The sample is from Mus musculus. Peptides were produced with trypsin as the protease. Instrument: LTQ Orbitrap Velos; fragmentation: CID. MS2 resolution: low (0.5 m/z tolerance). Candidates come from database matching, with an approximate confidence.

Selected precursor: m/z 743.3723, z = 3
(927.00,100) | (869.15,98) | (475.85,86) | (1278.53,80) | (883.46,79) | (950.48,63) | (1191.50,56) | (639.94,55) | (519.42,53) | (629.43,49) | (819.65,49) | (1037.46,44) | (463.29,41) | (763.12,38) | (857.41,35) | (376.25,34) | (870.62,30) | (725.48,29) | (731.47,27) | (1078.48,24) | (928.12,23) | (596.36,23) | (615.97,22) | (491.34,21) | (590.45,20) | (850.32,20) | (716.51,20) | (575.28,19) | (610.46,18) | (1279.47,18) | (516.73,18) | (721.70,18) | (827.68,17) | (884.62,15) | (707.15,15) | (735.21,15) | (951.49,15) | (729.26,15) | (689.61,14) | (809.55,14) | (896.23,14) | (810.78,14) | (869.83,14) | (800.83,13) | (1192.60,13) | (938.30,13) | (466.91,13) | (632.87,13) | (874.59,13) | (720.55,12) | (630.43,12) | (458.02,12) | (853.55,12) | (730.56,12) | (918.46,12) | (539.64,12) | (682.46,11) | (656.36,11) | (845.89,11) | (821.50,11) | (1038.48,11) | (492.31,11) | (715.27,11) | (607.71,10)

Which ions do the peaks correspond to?
376.25: y1
463.29: y2
610.46: y3
725.48: y4
950.48: y6
475.85: y6++
1037.46: y7
519.42: y7++
850.32: b6
1078.48: b7
539.64: b7++
1191.50: b8
596.36: b8++
1278.53: b9
639.94: b9++
883.46: b13++
927.00: b14++
800.83: b12-H2O++
874.59: b13-H2O++
853.55: y5 or y13-NH3++
951.49: y6 isotope
1038.48: y7 isotope
1192.60: b8 isotope
1279.47: b9 isotope

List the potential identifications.
(+229.16)-EFGASEC(+125.05)ISPQDFSK(+229.16) (confidence 0.99)

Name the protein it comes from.
Alcohol dehydrogenase class-3 (Adh5, P28474), residues 234 to 248.